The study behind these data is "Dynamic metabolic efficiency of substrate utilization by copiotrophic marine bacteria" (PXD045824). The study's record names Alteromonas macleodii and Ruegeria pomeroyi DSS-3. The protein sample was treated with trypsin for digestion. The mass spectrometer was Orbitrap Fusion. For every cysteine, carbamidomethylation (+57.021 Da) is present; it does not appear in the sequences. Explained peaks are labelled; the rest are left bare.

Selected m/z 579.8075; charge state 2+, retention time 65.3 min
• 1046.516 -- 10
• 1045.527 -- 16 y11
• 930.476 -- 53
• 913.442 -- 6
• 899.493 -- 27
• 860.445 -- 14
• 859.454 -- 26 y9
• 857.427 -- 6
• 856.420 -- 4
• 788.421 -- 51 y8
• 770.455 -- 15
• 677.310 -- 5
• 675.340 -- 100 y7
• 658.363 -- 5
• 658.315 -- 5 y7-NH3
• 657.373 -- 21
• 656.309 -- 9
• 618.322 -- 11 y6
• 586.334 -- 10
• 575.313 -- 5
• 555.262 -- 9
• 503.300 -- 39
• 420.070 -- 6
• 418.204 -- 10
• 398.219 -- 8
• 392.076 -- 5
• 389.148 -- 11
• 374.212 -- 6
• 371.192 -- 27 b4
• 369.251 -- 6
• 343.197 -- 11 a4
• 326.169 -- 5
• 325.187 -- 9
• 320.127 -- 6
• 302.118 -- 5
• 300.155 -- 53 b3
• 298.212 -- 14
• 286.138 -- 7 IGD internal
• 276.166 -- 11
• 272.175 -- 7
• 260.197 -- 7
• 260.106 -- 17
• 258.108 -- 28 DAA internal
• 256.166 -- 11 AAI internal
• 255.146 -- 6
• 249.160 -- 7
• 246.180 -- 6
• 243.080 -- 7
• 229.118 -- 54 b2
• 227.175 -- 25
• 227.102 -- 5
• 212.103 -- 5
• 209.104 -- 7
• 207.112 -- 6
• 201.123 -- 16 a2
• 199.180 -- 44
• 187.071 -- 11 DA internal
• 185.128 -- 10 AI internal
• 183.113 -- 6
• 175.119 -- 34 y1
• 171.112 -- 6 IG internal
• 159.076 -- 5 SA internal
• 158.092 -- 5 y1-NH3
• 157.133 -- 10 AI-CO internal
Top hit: IDAAIGDGSALR
Estimated probability: 99%
Mods: none
Molecular formula: C48H83N15O18
Precursor error: -3.1 ppm
Backbone bonds with an ion: 7 of 11
Precursor neutral mass: 1157.600 Da